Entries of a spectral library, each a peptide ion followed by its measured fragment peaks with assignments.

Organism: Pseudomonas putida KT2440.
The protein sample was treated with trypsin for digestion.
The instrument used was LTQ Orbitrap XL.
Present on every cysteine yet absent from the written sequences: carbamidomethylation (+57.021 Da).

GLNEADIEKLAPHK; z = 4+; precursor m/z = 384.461
110.071	99	immonium H
120.081	16	?
127.086	60	?
129.102	271	y(1)-H2O
143.118	999	a(2)
147.112	85	y(1)
171.112	111	b(2)
173.128	100	?
199.180	67	?
201.123	95	?
216.097	82	?
235.119	110	int(PH)
240.134	39	?
284.172	83	y(2)
341.218	57	?
381.223	208	y(3)
402.741	16	y(7)-H2O++
412.256	99	?
452.261	74	y(4)
468.289	41	y(8)++
525.796	139	y(9)++
539.284	36	?
540.296	69	?
561.318	101	y(10)++
565.348	97	y(5)
653.372	115	?
Probability: 99%

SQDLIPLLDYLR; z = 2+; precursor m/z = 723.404
105.066	47	?
110.071	47	?
120.081	198	?
129.102	55	?
136.075	192	immonium Y
147.112	26	?
175.118	82	y(1)
181.061	12	?
199.179	29	?
201.123	13	int(DL-CO)
215.139	74	?
216.097	144	b(2)
229.118	27	int(DL)
233.164	12	?
243.134	97	?
331.124	482	b(3)
416.214	99	a(4)
444.207	250	b(4)
451.271	27	y(3)
552.975	12	?
553.314	29	?
656.686	12	?
657.021	14	?
889.510	999	y(7)
944.473	25	?
944.817	13	?
1002.596	97	y(8)
1115.682	25	y(9)
1230.711	80	y(10)
1231.689	25	?
Probability: 99%